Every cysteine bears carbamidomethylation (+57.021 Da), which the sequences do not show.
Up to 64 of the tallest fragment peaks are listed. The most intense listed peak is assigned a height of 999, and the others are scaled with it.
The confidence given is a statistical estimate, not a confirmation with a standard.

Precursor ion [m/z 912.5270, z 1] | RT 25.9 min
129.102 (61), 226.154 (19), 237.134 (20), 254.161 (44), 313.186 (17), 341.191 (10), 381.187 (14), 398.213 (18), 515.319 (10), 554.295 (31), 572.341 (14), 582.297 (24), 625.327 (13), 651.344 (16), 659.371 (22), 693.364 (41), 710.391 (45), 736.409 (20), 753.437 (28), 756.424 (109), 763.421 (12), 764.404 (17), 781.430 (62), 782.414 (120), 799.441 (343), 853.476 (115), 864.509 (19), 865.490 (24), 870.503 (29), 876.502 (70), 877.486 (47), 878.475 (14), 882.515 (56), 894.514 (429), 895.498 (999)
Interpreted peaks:
y5	515.319
y6	572.341
y7	659.371
y8	756.424
b2	254.161
b3	341.191
b4	398.213
b6	582.297
b7	710.391
b8	781.430
b4-NH3	381.187
b7-NH3	693.364
b8-H2O	763.421
b8-NH3	764.404
a8	753.437
p-H2O	894.514
p-NH3	895.498
PSK internal	313.186
PSGPSK internal	554.295
Proposed peptide: RPSGPSKAL
Probability: 0.99
Molecular formula: C39H69N13O12 | Monoisotopic mass: 911.5189 Da | Mass error: +0.9 ppm | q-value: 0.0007 | From protein: Coatomer subunit delta (ARCN1, P48444) | Position in protein: 218-226 | Order not shown by the fragments: P5-S6

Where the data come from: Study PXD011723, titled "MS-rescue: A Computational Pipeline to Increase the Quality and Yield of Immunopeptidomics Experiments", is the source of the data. The sample was sourced from Homo sapiens. Detergent lysis, W6/32 anti-HLA class I immunoprecipitation, acid elution, reversed-phase prefractionation pooled into two fractions (odd/even), nano-UPLC-MS/MS on Orbitrap Fusion Lumos, unspecific cleavage, label-free. Sample details: strain: Jurkat; material: cells; health: T-cell acute lymphoblastic leukemia; treatment: lysis with sodium deoxycholate; dose: 0.25% (w/v); extract: HLA class I immunoprecipitation (W6/32); fraction: pooled odd fractions. Undigested sample; no protease applied. Data acquired on Orbitrap Fusion Lumos.